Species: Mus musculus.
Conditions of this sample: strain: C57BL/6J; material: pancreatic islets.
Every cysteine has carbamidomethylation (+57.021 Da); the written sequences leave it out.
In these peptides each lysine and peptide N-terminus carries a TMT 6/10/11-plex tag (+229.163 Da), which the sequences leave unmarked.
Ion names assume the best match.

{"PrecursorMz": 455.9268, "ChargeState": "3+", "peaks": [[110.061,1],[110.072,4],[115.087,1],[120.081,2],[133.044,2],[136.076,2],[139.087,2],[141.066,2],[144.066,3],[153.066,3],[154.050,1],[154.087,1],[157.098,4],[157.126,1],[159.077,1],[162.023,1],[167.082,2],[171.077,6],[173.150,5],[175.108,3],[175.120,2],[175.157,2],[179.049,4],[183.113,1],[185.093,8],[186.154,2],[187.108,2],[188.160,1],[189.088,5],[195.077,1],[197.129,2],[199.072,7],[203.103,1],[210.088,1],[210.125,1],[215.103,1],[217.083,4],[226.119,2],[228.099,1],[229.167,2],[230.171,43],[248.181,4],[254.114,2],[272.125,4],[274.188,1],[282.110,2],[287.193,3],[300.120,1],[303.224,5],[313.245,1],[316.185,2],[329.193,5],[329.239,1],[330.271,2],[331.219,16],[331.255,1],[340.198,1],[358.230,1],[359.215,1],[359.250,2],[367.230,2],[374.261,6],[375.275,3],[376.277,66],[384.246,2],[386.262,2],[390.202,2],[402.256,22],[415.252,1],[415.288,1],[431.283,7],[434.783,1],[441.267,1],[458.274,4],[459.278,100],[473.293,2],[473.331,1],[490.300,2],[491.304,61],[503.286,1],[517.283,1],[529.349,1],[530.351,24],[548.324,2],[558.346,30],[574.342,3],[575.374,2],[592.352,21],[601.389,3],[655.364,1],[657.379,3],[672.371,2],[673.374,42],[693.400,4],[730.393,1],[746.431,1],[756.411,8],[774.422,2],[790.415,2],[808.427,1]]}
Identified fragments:
376.277 y1 +K
491.304 y2 +D
592.352 y3 +T
693.400 y4 +T
808.427 y5 +N[+0.9840]
331.219 b1 +T
402.256 b2 +A
459.278 b3 +G
558.346 b4 +V
673.374 b5 +N[+0.9840]
774.422 b6 +T
359.250 y1-NH3
473.293 y2-H2O
574.342 y3-H2O
790.415 y5-H2O
384.246 b2-H2O
441.267 b3-H2O
655.364 b5-H2O
756.411 b6-H2O
303.224 a1
374.261 a2
431.283 a3
530.351 a4
746.431 a6
157.098 int(GV)
175.108 int(TT-CO)
185.093 int(TT-H2O)
187.108 int(VN[+0.9840]-CO)
189.088 int(N[+0.9840]T-CO)
199.072 int(N[+0.9840]T-H2O)
203.103 int(TT)
215.103 int(VN[+0.9840])
217.083 int(N[+0.9840]T)
272.125 int(GVN[+0.9840])
230.171 cleaved tag
Suggested sequence: TAGVN[+0.9840]TTDK
Estimated probability: 99%
Not ruled out: -
Mods: deamidation on N5
Molecular formula: C52[13C]8H102N12[15N]2O21
Theoretical neutral mass: 1364.7553 Da
Precursor mass error: +2.4 ppm
Bond coverage: 8 of 8
Organism: Mus musculus
Precursor neutral mass: 1364.759 Da
Residues the ladder does not order: none